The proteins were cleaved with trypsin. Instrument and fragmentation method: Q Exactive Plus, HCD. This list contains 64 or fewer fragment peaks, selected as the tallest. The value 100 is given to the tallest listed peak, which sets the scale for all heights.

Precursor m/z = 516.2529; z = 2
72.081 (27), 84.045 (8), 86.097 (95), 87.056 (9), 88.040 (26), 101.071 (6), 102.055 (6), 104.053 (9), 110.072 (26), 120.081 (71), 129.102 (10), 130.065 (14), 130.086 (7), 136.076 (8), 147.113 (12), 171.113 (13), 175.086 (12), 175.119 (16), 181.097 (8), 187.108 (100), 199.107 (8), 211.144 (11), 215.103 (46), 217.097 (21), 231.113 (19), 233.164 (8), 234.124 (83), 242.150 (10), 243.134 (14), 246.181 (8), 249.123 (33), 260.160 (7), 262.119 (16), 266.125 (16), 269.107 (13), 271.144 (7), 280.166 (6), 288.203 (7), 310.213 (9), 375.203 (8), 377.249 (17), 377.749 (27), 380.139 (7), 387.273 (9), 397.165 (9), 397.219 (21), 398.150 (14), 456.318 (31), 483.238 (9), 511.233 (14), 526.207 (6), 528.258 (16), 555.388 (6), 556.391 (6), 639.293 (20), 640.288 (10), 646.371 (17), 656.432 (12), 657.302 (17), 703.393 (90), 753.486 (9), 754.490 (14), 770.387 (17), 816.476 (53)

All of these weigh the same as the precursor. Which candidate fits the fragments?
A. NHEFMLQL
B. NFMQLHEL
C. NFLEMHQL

Candidate C. Per candidate, the matched b and y ions number 1 for A, 2 for B and 7 for C.

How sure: 0.99
Matched peaks: 84.045 imm(E-H2O); 86.097 imm(L/I); 87.056 a1; 101.071 imm(Q); 102.055 imm(E); 104.053 imm(M); 110.072 imm(H); 120.081 imm(F); 234.124 a2; 242.150 y2-H2O; 243.134 y2-NH3; 260.160 y2; 262.119 b2; 375.203 b3; 380.139 EMH-H2O internal; 397.165 MHQ internal; 397.219 y3; 398.150 EMH internal; 511.233 y4-NH3; 526.207 EMHQ internal; 528.258 y4; 639.293 y5-H2O; 657.302 y5; 770.387 y6
Probably mixed in: EFPTVPLVK/2 at m/z 515.30, with 147.113 y1; 246.181 y2; 456.318 y4; 555.388 y5; 656.432 y6; 753.486 y7